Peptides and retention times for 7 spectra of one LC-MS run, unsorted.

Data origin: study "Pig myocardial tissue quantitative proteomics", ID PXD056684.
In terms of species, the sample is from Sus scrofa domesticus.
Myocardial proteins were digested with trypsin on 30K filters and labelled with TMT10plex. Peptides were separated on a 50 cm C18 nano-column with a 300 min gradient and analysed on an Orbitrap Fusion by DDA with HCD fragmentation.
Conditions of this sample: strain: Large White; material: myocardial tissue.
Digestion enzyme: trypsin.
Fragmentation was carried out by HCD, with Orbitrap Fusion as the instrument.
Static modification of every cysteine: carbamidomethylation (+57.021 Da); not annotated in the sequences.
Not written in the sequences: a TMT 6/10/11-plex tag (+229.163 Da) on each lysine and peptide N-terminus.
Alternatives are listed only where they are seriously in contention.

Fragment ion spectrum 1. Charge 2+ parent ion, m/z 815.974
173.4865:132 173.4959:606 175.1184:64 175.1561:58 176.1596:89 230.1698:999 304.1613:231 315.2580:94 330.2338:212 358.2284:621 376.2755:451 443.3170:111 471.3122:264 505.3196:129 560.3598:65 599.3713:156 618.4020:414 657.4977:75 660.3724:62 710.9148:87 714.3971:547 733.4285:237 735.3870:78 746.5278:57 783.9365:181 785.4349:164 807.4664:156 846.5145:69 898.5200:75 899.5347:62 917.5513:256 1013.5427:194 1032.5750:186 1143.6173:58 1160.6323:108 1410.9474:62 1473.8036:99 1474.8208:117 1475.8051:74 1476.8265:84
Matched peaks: 230.1698 -> whole tag, 330.2338 -> a1, 358.2284 -> b1, 376.2755 -> y1, 443.3170 -> a2, 471.3122 -> b2, 505.3196 -> y2, 599.3713 -> b3, 618.4020 -> y3, 714.3971 -> b4, 733.4285 -> y4, 785.4349 -> b5, 807.4664 -> p-NH3(2+), 846.5145 -> y5, 898.5200 -> b6, 899.5347 -> y6-H2O, 917.5513 -> y6, 1013.5427 -> b7, 1032.5750 -> y7, 1143.6173 -> y8-NH3, 1160.6323 -> y8
Best match: QIQDAIDLEK, probability 99%
RT (min): 114.7

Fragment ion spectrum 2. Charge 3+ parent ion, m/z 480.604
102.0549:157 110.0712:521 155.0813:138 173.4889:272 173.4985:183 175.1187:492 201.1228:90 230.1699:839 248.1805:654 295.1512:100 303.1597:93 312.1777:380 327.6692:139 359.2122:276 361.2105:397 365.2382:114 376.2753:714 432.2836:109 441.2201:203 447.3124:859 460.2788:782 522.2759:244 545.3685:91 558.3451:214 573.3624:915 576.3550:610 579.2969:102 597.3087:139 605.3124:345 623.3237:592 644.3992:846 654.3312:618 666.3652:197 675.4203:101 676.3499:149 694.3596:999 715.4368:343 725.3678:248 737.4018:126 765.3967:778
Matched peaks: 102.0549 -> immonium E, 110.0712 -> immonium H, 175.1187 -> y1, 230.1699 -> whole tag, 295.1512 -> y2-NH3, 312.1777 -> y2, 327.6692 -> y6(2+), 361.2105 -> b1, 432.2836 -> a2, 441.2201 -> y3, 460.2788 -> b2, 522.2759 -> y4-H2O, 545.3685 -> a3, 573.3624 -> b3, 579.2969 -> y5-H2O, 597.3087 -> y5, 644.3992 -> b4, 654.3312 -> y6, 715.4368 -> b5, 725.3678 -> y7
Best match: MVLAAAGGVEHR, probability 99%
RT (min): 55.6

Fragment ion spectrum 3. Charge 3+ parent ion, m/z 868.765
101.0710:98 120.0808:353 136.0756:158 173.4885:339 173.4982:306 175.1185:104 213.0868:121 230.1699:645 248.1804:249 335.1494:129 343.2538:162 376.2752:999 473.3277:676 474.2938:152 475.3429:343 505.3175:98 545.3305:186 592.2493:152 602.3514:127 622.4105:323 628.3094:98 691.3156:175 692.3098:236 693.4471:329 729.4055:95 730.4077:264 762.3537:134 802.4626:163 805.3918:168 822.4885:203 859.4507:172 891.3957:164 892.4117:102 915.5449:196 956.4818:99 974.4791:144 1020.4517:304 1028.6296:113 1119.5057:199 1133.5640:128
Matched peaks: 101.0710 -> immonium Q, 120.0808 -> immonium F, 136.0756 -> immonium Y, 230.1699 -> whole tag, 343.2538 -> b1, 376.2752 -> y1, 474.2938 -> b2, 475.3429 -> y2, 545.3305 -> b3, 602.3514 -> b4, 622.4105 -> y3, 693.4471 -> y4, 730.4077 -> b5, 822.4885 -> y5, 859.4507 -> b6, 974.4791 -> b7
Best match: LMAGQEDSNGCINYEAFVK, probability 99%
RT (min): 257.0

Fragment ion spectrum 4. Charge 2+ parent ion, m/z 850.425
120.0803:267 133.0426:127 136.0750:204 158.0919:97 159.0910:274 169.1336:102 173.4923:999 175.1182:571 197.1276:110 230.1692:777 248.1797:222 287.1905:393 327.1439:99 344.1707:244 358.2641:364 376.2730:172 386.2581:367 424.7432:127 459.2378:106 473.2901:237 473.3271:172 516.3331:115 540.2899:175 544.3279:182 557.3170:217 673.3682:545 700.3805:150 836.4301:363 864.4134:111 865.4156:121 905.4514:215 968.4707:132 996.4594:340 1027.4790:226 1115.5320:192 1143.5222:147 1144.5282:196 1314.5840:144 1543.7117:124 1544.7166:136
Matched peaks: 120.0803 -> immonium F, 133.0426 -> immonium C(cam), 136.0750 -> immonium Y, 158.0919 -> y1-NH3, 159.0910 -> immonium W, 169.1336 -> internal PV-CO, 175.1182 -> y1, 197.1276 -> internal PV, 230.1692 -> whole tag, 287.1905 -> b1, 344.1707 -> y2-NH3, 358.2641 -> a2, 386.2581 -> b2, 473.2901 -> b3, 516.3331 -> a4, 540.2899 -> y4-NH3, 544.3279 -> b4, 557.3170 -> y4, 673.3682 -> b5, 836.4301 -> b6, 864.4134 -> y6, 865.4156 -> y6 M+1, 968.4707 -> a7, 996.4594 -> b7, 1027.4790 -> y7, 1115.5320 -> a8, 1143.5222 -> b8, 1144.5282 -> b8 M+1, 1314.5840 -> y10
Best match: GVSAEYCFPVWR, probability 99%
RT (min): 148.2

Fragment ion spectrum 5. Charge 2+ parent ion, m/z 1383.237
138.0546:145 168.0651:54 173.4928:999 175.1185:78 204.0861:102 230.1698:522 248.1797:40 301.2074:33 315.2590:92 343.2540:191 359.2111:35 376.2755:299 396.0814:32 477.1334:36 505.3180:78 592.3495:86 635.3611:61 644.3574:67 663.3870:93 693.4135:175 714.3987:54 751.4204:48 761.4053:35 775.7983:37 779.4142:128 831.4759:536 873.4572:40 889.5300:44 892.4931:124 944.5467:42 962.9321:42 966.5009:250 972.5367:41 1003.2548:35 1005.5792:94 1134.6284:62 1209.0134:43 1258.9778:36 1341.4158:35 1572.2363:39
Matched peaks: 230.1698 -> whole tag, 315.2590 -> a1, 343.2540 -> b1, 376.2755 -> y1, 505.3180 -> y2, 592.3495 -> y3, 635.3611 -> b3, 663.3870 -> y4, 751.4204 -> a5, 761.4053 -> b5-H2O, 779.4142 -> b5, 831.4759 -> y6, 892.4931 -> b6, 1005.5792 -> b7, 1134.6284 -> b8
Best match: IYEGSILEADCDILIPAASEK, probability 99%
RT (min): 238.1

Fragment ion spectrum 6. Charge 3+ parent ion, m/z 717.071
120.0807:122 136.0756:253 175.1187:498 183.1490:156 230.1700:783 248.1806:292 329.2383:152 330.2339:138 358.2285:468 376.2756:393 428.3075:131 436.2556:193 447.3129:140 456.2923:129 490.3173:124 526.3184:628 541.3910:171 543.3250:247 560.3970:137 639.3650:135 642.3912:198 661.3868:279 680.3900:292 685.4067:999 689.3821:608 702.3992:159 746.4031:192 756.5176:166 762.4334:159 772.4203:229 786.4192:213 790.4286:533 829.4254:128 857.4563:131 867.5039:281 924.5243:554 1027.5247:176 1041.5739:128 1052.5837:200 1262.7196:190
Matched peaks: 136.0756 -> immonium Y, 175.1187 -> y1, 230.1700 -> whole tag, 330.2339 -> a2, 358.2285 -> b2, 436.2556 -> internal PPLQ, 456.2923 -> y4, 526.3184 -> b4, 543.3250 -> y5, 642.3912 -> y6, 661.3868 -> a5, 680.3900 -> y13(2+), 689.3821 -> b5, 762.4334 -> a6, 772.4203 -> b6-H2O, 790.4286 -> b6, 867.5039 -> y8, 924.5243 -> y9, 1052.5837 -> y10, 1262.7196 -> y12
Best match: GAPAYTPPLQGPQVSPLAR, probability 99%
RT (min): 126.6

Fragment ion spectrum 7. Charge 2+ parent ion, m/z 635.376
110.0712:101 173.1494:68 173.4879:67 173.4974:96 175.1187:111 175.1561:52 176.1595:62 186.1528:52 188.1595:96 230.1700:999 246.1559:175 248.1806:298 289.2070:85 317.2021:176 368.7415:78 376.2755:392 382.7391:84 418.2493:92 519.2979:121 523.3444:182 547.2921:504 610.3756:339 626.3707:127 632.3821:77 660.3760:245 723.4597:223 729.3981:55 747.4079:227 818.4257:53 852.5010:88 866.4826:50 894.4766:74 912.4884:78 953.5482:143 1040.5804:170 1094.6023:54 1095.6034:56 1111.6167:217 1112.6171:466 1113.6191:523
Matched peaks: 230.1700 -> whole tag, 289.2070 -> a1, 317.2021 -> b1, 376.2755 -> y1, 418.2493 -> b2, 519.2979 -> a3, 523.3444 -> y2, 547.2921 -> b3, 610.3756 -> y3, 626.3707 -> p-H2O(2+), 632.3821 -> a4, 660.3760 -> b4, 723.4597 -> y4, 729.3981 -> b5-H2O, 747.4079 -> b5, 852.5010 -> y5, 866.4826 -> a6, 894.4766 -> b6, 953.5482 -> y6
Best match: STEISFK, probability 99%
RT (min): 72.6